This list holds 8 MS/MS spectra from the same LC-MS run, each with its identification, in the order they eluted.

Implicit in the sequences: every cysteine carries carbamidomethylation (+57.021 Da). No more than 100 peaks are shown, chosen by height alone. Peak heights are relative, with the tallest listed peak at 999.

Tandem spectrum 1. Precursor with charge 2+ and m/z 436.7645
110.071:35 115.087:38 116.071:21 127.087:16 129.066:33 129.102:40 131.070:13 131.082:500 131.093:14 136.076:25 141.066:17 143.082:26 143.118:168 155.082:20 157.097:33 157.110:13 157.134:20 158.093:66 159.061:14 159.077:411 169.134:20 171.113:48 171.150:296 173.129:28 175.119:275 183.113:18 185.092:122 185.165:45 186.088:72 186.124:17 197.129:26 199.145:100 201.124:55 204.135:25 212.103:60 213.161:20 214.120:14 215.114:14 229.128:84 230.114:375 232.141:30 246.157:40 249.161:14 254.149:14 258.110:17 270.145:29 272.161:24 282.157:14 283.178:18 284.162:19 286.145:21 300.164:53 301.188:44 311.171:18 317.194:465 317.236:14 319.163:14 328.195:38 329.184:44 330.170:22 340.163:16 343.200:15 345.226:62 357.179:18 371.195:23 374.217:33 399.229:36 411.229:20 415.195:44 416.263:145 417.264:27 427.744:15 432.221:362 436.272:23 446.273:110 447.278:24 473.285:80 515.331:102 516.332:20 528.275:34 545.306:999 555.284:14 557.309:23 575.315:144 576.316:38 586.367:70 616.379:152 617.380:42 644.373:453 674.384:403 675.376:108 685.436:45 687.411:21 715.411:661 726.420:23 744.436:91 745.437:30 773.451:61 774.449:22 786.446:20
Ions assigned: 175.12: y1; 246.16: y2; 345.23: y3; 446.27: y4; 575.32: y5; 674.38: y6; 773.45: y7; 199.15: b2; 157.11: y1-H2O; 158.09: y1-NH3; 229.13: y2-NH3; 328.20: y3-NH3; 557.31: y5-H2O; 329.18: y6-NH3^2+; 171.15: a2; 254.15: int(TVA-H2O); 272.16: int(TVA); 447.28: y4 M+1; 576.32: y5 M+1; 774.45: y7 M+1
Peptide call: VVVETVAR (0.99)
Calculated monoisotopic mass: 871.5127 Da; Share of listed intensity explained: 21%; Bond coverage: 7 of 7; Neutral mass: 871.514 Da
Another precursor seems to contribute: SAAVLDAAR [z=2] - 159.08: b2; 230.11: b3; 317.19: y3; 432.22: y4; 545.31: y5; 644.37: y6; 715.41: y7; 786.45: y8

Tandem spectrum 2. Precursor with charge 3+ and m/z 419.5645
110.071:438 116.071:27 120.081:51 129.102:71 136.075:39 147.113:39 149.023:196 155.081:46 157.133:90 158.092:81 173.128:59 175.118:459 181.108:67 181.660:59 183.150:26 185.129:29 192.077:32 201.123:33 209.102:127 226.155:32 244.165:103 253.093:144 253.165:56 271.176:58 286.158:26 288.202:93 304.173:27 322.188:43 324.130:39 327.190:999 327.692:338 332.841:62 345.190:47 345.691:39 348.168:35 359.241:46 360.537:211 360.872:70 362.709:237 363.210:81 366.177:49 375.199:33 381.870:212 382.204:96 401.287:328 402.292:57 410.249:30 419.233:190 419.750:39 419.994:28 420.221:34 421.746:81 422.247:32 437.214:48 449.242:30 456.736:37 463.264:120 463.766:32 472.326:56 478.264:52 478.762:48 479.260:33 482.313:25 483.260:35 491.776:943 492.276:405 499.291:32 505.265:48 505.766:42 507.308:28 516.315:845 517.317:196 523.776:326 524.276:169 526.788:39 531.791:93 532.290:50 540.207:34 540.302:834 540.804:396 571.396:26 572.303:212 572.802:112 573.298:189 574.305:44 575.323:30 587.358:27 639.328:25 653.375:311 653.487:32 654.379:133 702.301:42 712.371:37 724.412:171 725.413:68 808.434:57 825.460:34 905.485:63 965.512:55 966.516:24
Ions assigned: 175.12: y1; 375.20: y3; 573.30: y5; 421.75: y7^2+; 523.78: y9^2+; 572.30: y10^2+; 381.87: y10^3+; 158.09: y1-NH3; 712.37: y6-NH3; 825.46: y7-NH3; 491.78: y9-CH4SO^2+; 540.30: y10-CH4SO^2+; 183.15: a2; 382.20: y10^3+ M+1; 422.25: y7^2+ M+1; 492.28: y9-CH4SO^2+ M+1; 524.28: y9^2+ M+1; 540.80: y10-CH4SO^2+ M+1; 572.80: y10^2+ M+1; 574.31: y5 M+1
Peptide call: LPGM(+15.99)LRPTAER (0.90)
Calculated monoisotopic mass: 1255.6707 Da; Share of listed intensity explained: 37%; Bond coverage: 6 of 10; Neutral mass: 1255.672 Da
Another precursor seems to contribute: LAHDLLR [z=2] - 185.13: b2; 288.20: y2; 322.19: b3; 401.29: y3; 437.21: b4; 516.32: y4; 653.38: y5; 724.41: y6

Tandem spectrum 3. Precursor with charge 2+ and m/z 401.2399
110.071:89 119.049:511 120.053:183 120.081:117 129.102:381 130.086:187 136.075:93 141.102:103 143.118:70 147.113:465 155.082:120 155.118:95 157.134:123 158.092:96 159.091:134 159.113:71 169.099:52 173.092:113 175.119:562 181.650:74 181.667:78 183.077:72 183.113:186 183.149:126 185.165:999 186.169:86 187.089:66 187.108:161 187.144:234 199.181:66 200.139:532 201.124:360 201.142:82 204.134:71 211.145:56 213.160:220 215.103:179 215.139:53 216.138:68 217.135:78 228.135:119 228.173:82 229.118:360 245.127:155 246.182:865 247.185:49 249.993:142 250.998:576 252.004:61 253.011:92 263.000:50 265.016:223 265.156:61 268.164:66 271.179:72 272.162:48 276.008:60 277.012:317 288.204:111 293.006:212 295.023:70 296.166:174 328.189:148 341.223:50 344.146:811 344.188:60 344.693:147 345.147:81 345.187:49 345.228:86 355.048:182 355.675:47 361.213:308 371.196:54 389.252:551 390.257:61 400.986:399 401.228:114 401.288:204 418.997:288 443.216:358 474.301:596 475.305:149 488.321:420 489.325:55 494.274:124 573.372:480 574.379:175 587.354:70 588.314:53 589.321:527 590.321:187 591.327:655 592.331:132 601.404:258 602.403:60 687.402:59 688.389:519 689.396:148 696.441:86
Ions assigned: 147.11: y1; 246.18: y2; 361.21: y3; 474.30: y4; 589.32: y5; 688.39: y6; 344.69: y6^2+; 213.16: b2; 328.19: b3; 129.10: y1-H2O; 130.09: y1-NH3; 228.17: y2-H2O; 344.19: y3-NH3; 185.17: a2; 344.15: int(DLD); 443.22: int(VDLD); 186.17: a2 M+1; 247.19: y2 M+1; 345.15: int(DLD) M+1; 475.31: y4 M+1; 590.32: y5 M+1; 689.40: y6 M+1
Peptide call: IVDLDVK (0.99)
Calculated monoisotopic mass: 800.4644 Da; Share of listed intensity explained: 37%; Bond coverage: 6 of 6; Neutral mass: 800.465 Da

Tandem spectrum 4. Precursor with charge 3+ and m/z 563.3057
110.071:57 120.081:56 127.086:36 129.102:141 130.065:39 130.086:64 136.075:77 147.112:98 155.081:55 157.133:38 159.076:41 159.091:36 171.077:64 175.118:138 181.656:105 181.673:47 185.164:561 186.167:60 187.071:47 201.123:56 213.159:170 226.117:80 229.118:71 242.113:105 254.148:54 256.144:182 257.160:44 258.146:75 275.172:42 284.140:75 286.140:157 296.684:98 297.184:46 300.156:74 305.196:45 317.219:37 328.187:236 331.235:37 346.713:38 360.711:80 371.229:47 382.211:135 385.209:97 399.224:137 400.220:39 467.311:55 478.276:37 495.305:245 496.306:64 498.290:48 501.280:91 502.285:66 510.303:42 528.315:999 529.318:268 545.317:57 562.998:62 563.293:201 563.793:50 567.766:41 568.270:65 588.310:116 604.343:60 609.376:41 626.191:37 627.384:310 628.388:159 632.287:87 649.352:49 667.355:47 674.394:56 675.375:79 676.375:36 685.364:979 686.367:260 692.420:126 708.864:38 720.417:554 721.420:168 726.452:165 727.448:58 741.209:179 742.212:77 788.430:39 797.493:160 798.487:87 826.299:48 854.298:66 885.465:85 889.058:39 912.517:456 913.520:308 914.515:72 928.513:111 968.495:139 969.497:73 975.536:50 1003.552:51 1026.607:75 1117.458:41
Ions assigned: 175.12: y1; 501.28: y5; 588.31: y6; 685.36: y7; 968.50: y9; 495.31: b4; 296.68: b5^2+; 720.42: b6; 360.71: b6^2+; 1003.55: b8; 667.36: y7-H2O; 478.28: b4-NH3; 467.31: a4; 692.42: a6; 159.09: imm(W); 297.18: b5^2+ M+1; 496.31: b4 M+1; 686.37: y7 M+1; 721.42: b6 M+1; 969.50: y9 M+1
Peptide call: QRPIPQPWPSPASAR (0.99)
Calculated monoisotopic mass: 1686.8954 Da; Share of listed intensity explained: 28%; Bond coverage: 7 of 14; Neutral mass: 1686.895 Da
Another precursor seems to contribute: VLDAVVPGVQK [z=2] - 147.11: y1; 213.16: b2; 275.17: y2; 328.19: b3; 399.22: b4; 498.29: b5; 528.32: y5; 627.38: y6; 726.45: y7; 797.49: y8; 912.52: y9

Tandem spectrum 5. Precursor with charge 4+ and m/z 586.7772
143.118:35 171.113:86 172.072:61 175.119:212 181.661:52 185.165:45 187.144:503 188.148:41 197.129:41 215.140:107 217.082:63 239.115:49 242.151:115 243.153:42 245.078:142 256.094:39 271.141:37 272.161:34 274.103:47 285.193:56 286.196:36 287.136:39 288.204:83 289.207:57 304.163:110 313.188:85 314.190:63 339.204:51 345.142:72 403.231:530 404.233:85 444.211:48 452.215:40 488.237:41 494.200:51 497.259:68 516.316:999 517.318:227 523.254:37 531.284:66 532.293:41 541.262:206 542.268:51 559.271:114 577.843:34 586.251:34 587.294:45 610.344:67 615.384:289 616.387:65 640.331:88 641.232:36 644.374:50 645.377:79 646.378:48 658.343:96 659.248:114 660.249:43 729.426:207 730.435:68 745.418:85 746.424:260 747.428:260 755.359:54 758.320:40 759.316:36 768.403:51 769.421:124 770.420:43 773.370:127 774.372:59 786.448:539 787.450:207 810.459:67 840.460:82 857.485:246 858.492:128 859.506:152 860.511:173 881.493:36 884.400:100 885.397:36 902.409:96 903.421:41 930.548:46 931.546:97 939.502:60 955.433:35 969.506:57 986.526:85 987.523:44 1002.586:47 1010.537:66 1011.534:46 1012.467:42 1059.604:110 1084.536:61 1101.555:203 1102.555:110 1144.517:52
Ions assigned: 175.12: y1; 497.26: y4; 610.34: y5; 810.46: y7; 939.50: y8; 1010.54: y9; 239.12: b2; 659.25: b6; 758.32: b7; 494.20: b5-H2O; 641.23: b6-H2O; 660.25: b6 M+1; 1011.53: y9 M+1
Peptide call: THADSM(+15.99)VSSATTEAESILNHAR (0.90)
Calculated monoisotopic mass: 2343.0761 Da; Share of listed intensity explained: 9%; Bond coverage: 9 of 21; Neutral mass: 2343.080 Da
Another precursor seems to contribute: TLGTDAVDEAGNVIVER [z=3] - 215.14: b2; 272.16: b3; 304.16: y2; 403.23: y3; 488.24: b5; 516.32: y4; 559.27: b6; 615.38: y5; 658.34: b7; 729.43: y6; 773.37: b8; 786.45: y7; 857.49: y8; 902.41: b9; 986.53: y9; 1101.56: y10; 1144.52: b12

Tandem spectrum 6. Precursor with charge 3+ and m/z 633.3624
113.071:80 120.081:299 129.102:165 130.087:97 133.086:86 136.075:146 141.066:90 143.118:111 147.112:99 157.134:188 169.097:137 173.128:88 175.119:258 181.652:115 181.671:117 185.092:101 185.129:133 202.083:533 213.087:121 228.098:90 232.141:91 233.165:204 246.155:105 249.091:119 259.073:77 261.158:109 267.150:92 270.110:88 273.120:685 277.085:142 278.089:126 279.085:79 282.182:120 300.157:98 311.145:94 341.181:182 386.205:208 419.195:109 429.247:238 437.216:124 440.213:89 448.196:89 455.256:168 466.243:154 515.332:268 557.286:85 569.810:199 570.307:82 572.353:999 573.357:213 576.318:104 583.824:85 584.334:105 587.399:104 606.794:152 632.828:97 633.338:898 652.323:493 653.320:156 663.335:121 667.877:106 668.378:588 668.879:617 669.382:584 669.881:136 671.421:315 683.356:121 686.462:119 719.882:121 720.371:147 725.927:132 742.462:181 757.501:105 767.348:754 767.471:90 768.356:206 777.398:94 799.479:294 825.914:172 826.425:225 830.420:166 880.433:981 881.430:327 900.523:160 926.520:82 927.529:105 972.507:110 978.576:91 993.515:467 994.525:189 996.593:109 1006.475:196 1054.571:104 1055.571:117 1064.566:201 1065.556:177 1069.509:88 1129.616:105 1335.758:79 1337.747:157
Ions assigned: 175.12: y1; 246.16: y2; 515.33: y5; 572.35: y6; 671.42: y7; 742.46: y8; 799.48: y9; 900.52: y10; 1129.62: y13; 185.13: b2; 300.16: b3; 557.29: b6; 927.53: b10; 440.21: b5-H2O; 157.13: a2; 573.36: y6 M+1
Peptide call: LADGTVVITGATGAVGGVLAR (0.99)
Calculated monoisotopic mass: 1897.0633 Da; Share of listed intensity explained: 18%; Bond coverage: 13 of 20; Neutral mass: 1897.065 Da
Another precursor seems to contribute: SNALLDWAYGR [z=2] - 202.08: b2; 232.14: y2; 273.12: b3; 386.21: b4; 466.24: y4; 652.32: y5; 767.35: y6; 880.43: y7; 993.52: y8

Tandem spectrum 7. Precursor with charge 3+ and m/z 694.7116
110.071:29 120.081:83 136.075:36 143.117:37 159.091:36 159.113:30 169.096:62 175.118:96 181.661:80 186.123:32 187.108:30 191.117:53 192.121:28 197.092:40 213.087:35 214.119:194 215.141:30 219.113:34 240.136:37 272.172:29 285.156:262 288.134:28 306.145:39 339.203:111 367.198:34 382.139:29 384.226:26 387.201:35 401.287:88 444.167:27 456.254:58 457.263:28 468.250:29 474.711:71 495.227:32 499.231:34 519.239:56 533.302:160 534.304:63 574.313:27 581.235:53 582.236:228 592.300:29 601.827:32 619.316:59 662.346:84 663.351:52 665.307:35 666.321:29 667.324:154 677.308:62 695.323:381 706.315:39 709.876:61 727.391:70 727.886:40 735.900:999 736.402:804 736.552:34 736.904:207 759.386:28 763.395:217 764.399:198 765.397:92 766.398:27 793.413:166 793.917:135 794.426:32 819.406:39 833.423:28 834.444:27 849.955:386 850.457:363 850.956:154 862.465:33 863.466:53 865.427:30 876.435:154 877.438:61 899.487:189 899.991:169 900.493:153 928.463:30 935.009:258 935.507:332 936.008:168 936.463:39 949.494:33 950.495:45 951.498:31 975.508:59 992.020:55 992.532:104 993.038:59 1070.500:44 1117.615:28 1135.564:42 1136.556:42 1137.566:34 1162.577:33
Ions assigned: 175.12: y1; 401.29: y3; 735.90: y13^2+; 793.41: y14^2+; 849.96: y15^2+; 899.49: y16^2+; 935.01: y17^2+; 992.02: y18^2+; 214.12: b2; 285.16: b3; 384.23: b4; 727.39: y13-NH3^2+; 197.09: b2-NH3; 367.20: b4-NH3; 950.50: b10-H2O; 186.12: a2; 213.09: int(DP); 727.89: y13-NH3^2+ M+1; 736.40: y13^2+ M+1; 736.90: y13^2+ M+2; 793.92: y14^2+ M+1; 850.46: y15^2+ M+1; 850.96: y15^2+ M+2; 899.99: y16^2+ M+1; 900.49: y16^2+ M+2; 935.51: y17^2+ M+1; 936.01: y17^2+ M+2; 951.50: b10-H2O M+1
Peptide call: VNAVLDPTTGREDVVDLLR (0.90)
Calculated monoisotopic mass: 2081.1117 Da; Share of listed intensity explained: 56%; Bond coverage: 8 of 18; Neutral mass: 2081.113 Da
Another precursor seems to contribute: AFSVQMPALGESVTEGTVTR [z=3] - 219.11: b2; 306.15: b3; 533.30: y5; 662.35: y6; 763.40: y7; 862.47: y8; 949.49: y9; 1135.56: y11

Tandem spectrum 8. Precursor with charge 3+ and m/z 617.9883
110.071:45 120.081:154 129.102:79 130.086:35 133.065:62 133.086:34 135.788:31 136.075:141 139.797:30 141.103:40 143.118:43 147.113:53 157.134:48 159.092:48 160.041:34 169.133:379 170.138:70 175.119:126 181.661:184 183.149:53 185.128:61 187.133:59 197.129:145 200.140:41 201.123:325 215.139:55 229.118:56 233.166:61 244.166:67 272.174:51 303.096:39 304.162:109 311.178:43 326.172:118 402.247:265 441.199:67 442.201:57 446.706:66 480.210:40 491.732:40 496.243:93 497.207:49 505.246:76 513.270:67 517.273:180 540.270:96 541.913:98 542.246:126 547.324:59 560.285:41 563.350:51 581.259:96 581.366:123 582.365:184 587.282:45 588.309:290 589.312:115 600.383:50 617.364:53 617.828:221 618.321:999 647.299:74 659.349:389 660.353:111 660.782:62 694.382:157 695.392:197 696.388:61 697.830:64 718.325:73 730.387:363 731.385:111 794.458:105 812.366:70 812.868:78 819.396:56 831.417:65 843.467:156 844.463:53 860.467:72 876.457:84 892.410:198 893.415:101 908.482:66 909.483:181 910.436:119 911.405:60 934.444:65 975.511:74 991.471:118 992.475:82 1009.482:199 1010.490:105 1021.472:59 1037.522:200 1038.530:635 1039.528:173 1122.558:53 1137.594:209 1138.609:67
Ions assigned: 175.12: y1; 402.25: y4; 517.27: y5; 588.31: y6; 659.35: y7; 730.39: y8; 843.47: y9; 581.26: b6; 1009.48: b10; 1122.56: b11; 892.41: b9-H2O; 991.47: b10-H2O; 141.10: a2; 540.27: int(PAEIE); 589.31: y6 M+1; 660.35: y7 M+1; 731.39: y8 M+1; 844.46: y9 M+1; 893.42: b9-H2O M+1; 992.48: b10-H2O M+1; 1010.49: b10 M+1
Peptide call: APDPAEIESVLAAADGAVR (0.90)
Calculated monoisotopic mass: 1850.9374 Da; Share of listed intensity explained: 28%; Bond coverage: 8 of 18; Neutral mass: 1850.943 Da

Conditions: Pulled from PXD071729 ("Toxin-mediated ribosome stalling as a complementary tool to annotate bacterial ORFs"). Species sampled: Mycobacterium tuberculosis H37Rv. The peptides result from digestion with trypsin. Instrument: Orbitrap Eclipse.